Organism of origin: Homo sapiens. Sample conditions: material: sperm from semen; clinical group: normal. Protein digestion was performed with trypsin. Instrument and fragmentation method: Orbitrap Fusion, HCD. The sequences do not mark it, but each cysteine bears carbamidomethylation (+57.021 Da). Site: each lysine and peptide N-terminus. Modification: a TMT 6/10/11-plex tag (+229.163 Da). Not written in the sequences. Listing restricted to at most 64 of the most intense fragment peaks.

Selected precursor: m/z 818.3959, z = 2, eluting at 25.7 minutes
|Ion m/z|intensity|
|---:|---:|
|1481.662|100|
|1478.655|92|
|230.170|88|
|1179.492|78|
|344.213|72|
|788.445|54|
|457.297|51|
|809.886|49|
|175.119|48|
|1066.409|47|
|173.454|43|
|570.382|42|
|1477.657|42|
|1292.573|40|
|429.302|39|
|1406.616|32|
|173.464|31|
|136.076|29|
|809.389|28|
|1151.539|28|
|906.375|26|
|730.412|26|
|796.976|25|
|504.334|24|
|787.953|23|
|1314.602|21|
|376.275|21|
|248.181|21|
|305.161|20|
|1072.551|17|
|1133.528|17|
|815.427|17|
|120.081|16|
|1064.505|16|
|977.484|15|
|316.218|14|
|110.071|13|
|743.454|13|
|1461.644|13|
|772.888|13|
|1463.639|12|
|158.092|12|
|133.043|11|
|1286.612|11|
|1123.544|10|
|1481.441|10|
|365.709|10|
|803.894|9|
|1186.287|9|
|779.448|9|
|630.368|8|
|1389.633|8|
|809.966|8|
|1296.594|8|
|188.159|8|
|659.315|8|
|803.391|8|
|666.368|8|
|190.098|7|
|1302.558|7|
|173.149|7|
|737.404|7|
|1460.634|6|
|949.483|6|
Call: NILCSCSSYFR, confident
PTMs: only the fixed ones
Monoisotopic mass: 1634.7748 Da
Precursor mass error: +1.5 ppm
Explained intensity: 53%
Bond coverage: 9 of 10
Protein: Kelch-like protein 10 (KLHL10, Q6JEL2)
Observed mass: 1634.777 Da
Order not shown by the fragments: S5-C6
Fragment annotation: F immonium 120.08, C(cam) immonium 133.04, Y immonium 136.08, y1-NH3 158.09, y1 175.12, intact tag 230.17, y2-NH3 305.16, a1 316.22, b1 344.21, a2 429.30, b2 457.30, b3 570.38, y5 659.32, b4 730.41, precursor-H2O 2+ 809.39, precursor-NH3 2+ 809.89, y7 906.38, b7 1064.51, y8 1066.41, a8 1123.54, b8-H2O 1133.53, b8 1151.54, y9 1179.49, a9 1286.61, y10 1292.57, b9-H2O 1296.59, b9 1314.60